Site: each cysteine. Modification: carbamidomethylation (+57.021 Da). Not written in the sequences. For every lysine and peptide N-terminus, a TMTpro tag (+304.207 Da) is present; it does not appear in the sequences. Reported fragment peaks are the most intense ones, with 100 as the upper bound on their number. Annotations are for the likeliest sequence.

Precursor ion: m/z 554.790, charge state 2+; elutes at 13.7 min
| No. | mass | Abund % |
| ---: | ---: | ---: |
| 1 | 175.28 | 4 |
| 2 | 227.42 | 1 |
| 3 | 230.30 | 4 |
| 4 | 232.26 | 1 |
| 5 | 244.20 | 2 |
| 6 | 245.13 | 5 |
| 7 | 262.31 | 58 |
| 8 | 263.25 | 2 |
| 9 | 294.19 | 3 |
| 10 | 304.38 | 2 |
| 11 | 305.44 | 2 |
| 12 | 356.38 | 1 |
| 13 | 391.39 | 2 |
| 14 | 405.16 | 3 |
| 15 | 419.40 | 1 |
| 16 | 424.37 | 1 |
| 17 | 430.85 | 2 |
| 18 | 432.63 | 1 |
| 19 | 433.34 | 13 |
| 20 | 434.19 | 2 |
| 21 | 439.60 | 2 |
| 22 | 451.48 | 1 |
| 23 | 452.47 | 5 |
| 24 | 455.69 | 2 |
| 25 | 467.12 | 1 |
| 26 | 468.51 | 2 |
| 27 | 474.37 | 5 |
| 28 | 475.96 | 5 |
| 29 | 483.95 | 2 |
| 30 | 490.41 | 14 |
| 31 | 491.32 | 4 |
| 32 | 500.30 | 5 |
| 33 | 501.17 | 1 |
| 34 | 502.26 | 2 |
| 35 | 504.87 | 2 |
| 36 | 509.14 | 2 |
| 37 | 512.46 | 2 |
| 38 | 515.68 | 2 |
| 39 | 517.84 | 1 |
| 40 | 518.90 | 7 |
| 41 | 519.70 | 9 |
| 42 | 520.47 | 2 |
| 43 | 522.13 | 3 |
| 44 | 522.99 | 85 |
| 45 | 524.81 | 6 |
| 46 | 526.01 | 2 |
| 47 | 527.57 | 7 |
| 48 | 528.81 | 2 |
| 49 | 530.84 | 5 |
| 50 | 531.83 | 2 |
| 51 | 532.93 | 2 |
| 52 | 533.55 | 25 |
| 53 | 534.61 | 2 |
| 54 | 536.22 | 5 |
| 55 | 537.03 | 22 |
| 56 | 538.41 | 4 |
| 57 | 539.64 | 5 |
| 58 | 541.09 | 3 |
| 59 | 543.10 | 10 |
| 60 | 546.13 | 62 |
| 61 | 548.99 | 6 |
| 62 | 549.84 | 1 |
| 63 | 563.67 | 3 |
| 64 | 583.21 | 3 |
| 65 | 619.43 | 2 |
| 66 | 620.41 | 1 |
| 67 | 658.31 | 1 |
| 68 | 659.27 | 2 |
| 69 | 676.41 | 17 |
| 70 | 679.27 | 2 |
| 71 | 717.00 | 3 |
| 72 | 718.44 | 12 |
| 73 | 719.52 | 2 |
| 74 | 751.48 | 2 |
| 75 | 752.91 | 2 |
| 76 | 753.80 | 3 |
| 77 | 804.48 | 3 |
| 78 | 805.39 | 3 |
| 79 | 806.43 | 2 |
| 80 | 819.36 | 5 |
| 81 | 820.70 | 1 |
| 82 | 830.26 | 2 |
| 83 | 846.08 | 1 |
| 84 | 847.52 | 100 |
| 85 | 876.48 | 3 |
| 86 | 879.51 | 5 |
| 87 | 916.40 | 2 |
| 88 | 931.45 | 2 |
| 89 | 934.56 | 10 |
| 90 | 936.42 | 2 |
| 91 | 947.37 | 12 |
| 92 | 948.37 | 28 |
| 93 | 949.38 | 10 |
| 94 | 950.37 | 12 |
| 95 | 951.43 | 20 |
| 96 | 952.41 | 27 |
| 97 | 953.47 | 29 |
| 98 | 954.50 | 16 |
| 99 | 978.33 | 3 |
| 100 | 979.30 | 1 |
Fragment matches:
175.28 y1
262.31 y2
391.39 y3
619.43 y5
676.41 y6
433.34 b1
490.41 b2
718.44 b4
847.52 b5
934.56 b6
546.13 precursor-H2O^2+
434.19 b1 iso1
491.32 b2 iso1
719.52 b4 iso1
Plausible peptides:
1. QGPMESR (prob. 99%)
Modifications: only the fixed ones; Monoisotopic mass: 1107.5667 Da; Share of listed intensity explained: 38%; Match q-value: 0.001; Source protein: Oxysterol-binding protein-related protein 10 (OSBPL10, Q9BXB5); Protein's organism: Homo sapiens; Measured neutral mass: 1107.565 Da; Residues whose order the peaks leave open: P3-M4

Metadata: Sample source (organism): Homo sapiens. Conditions of this sample: material: cultured cells; health: pancreatic ductal adenocarcinoma (KRAS mutant); extract: total peptides (global proteome); multiplexed conditions: SCH772984 1 uM vs vehicle (DMSO), 1 h and 24 h; fraction: 8. enzyme=trypsin. Spectra were recorded on Orbitrap Fusion Lumos using CID fragmentation. Fragment tolerance: 0.5 m/z.